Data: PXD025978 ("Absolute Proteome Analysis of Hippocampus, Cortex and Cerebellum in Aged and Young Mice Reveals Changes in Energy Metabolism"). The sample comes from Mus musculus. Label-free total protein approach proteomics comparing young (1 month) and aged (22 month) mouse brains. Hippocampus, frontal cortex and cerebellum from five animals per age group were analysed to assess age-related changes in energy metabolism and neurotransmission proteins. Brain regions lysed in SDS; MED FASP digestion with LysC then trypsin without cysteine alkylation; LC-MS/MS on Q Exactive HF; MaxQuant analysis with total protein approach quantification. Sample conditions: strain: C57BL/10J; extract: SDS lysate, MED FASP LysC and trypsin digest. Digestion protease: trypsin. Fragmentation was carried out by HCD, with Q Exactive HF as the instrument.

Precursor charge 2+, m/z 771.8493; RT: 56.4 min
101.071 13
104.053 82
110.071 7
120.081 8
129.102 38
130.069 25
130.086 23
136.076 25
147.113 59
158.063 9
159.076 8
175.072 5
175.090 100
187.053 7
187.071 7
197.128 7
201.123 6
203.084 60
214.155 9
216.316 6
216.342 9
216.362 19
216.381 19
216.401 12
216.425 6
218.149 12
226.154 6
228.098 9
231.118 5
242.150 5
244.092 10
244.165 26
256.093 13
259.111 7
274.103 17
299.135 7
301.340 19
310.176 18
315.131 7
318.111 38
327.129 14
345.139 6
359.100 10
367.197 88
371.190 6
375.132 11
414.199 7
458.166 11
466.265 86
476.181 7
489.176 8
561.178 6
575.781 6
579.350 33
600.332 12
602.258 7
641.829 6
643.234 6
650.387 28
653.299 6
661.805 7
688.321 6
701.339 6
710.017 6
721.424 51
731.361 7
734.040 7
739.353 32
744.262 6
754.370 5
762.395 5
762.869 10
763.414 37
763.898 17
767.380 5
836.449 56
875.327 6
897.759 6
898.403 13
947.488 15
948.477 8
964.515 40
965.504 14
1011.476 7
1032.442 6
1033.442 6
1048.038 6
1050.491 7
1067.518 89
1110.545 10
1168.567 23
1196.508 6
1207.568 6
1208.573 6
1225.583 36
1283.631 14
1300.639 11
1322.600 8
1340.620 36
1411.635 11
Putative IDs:
1. MADGTCQDAAIVGYK	firm
PTMs: none
Share of listed intensity explained: 66%
Bond coverage: 13 of 14
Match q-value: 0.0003
Protein: Profilin-1 (Pfn1, P62962)
Measured neutral mass: 1541.684 Da
Stretches of unproven order: M1-A2
Explained peaks:
| m/z | ion |
|---|---|
| 175.09 | a2 |
| 1067.52 | y10 |
| 367.20 | y3 |
| 466.27 | y4 |
| 104.05 | imm M |
| 203.08 | b2 |
| 147.11 | y1 |
| 836.45 | y8 |
| 721.42 | y7 |
| 964.52 | y9 |
| 318.11 | b3 |
| 129.10 | y1-H2O |
| 1225.58 | y12 |
| 1340.62 | y13 |
| 579.35 | y5 |
| 650.39 | y6 |
| 136.08 | imm Y |
| 1168.57 | y11 |
| 130.09 | y1-NH3 |
| 310.18 | y2 |
| 274.10 | internal-DGT |
| 947.49 | y9-NH3 |
| 256.09 | internal-DGT-H2O |
| 101.07 | imm Q |
| 458.17 | b5-H2O |
| 375.13 | b4 |
| 244.09 | internal-QD |
| 1322.60 | y13-H2O |
| 159.08 | internal-GT |
| 661.81 | y13-H2O^2 |
| 315.13 | internal-QDA |
| 1050.49 | y10-NH3 |
| 187.07 | internal-AD |
| 476.18 | b5 |
| 561.18 | b6-H2O |
| 371.19 | internal-DAAI |
| 1208.57 | y12-H2O iso1 |
| 575.78 | y11-H2O^2 |
| 1207.57 | y12-H2O |
| 345.14 | internal-ADGT |